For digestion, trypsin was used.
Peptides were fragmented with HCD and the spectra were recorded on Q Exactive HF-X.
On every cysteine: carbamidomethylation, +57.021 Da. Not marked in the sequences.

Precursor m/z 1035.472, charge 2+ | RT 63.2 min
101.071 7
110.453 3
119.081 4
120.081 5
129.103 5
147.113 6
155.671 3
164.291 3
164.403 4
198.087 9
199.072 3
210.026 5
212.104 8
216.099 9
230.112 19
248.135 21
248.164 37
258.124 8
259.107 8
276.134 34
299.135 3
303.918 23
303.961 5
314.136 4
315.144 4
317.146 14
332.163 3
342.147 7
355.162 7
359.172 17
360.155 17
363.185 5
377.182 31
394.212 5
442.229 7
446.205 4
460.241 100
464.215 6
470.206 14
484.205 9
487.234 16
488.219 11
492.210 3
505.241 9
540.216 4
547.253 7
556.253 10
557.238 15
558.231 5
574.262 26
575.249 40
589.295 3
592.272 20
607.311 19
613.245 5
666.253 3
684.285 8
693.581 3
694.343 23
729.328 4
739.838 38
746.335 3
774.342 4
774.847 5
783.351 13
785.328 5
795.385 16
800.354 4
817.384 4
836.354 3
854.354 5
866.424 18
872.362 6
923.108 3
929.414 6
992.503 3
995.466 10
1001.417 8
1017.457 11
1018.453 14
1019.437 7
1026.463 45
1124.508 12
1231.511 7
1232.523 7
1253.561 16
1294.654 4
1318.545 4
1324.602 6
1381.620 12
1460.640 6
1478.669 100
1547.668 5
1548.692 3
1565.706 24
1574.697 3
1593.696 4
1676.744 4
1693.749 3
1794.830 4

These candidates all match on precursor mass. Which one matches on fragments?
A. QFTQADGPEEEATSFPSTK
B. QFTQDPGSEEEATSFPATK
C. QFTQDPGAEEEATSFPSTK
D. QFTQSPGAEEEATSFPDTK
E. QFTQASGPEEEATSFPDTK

D

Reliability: confident, 99%
Explained peaks: y1 at 147.11; y2 at 248.16; y3 at 363.19; y4 at 460.24; y5 at 607.31; y6 at 694.34; y7 at 795.39; y8 at 866.42; y9 at 995.47; y10 at 1124.51; y11 at 1253.56; y12 at 1324.60; y13 at 1381.62; y14 at 1478.67; y14(2+) at 739.84; y15 at 1565.71; y15(2+) at 783.35; y16 at 1693.75; y17 at 1794.83; b2 at 276.13; b3 at 377.18; b4 at 505.24; b5 at 592.27; b7 at 746.34; b8 at 817.38; y1-H2O at 129.10; y4-H2O at 442.23; y5-H2O at 589.30; y14-H2O at 1460.64; y15-H2O at 1547.67; y15-NH3 at 1548.69; y15-H2O(2+) at 774.34; y15-NH3(2+) at 774.85; y16-NH3 at 1676.74; b2-H2O at 258.12; b2-NH3 at 259.11; b3-H2O at 359.17; b3-NH3 at 360.16; b4-H2O at 487.23; b4-NH3 at 488.22; b5-H2O at 574.26; b5-NH3 at 575.25; b7-NH3 at 729.33; b8-NH3 at 800.35; b9-NH3 at 929.41; b15-NH3 at 1593.70; a1 at 101.07; a2 at 248.14; precursor-H2O(2+) at 1026.46; int(QS-H2O) at 198.09; int(TQ-H2O) at 212.10; int(QS) at 216.10; int(TQ) at 230.11; int(TQS-H2O) at 299.14; int(PDT) at 314.14; int(TQS) at 317.15; int(SFP) at 332.16; int(PGAE) at 355.16; int(FTQS) at 464.22; int(PGAEE) at 484.21; int(PGAEEE) at 613.25; imm(F) at 120.08